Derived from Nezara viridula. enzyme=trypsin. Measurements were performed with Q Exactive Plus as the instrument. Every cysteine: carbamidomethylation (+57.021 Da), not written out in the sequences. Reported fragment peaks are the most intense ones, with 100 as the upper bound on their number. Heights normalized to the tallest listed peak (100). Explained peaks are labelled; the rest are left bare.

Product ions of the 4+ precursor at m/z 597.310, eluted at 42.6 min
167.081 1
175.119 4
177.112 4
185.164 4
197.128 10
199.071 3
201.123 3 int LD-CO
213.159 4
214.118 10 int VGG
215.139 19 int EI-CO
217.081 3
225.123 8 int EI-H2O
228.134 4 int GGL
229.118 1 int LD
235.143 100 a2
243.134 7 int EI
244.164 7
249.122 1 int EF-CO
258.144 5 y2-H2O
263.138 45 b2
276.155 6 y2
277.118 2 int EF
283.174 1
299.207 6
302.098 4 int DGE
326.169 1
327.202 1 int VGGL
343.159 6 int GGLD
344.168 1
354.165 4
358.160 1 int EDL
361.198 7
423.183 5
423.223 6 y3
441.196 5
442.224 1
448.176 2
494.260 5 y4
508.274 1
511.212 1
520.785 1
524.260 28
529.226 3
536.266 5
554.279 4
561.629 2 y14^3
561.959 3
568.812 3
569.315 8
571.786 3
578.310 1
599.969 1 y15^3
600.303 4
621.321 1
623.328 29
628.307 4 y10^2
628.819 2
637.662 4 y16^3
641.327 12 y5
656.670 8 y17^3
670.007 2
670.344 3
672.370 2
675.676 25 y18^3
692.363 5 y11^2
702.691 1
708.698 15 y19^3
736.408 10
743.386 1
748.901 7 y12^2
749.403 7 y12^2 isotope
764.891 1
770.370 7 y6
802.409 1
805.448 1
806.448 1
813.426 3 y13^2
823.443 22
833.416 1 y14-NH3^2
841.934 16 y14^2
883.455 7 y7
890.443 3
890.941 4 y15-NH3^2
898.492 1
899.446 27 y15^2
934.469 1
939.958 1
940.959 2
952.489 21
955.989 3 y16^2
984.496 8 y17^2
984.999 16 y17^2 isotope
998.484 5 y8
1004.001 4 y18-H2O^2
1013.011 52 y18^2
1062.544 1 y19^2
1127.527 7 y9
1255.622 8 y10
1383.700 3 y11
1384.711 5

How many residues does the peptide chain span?
Number of residues: 21.

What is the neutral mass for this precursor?
Multiplying (m/z − 1.00728) by 4 gives a neutral mass of 2385.211 Da.

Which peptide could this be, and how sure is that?
VYVGGLDGEIKKEDLEFAFEK - near certain, 99%

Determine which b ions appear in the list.
b2.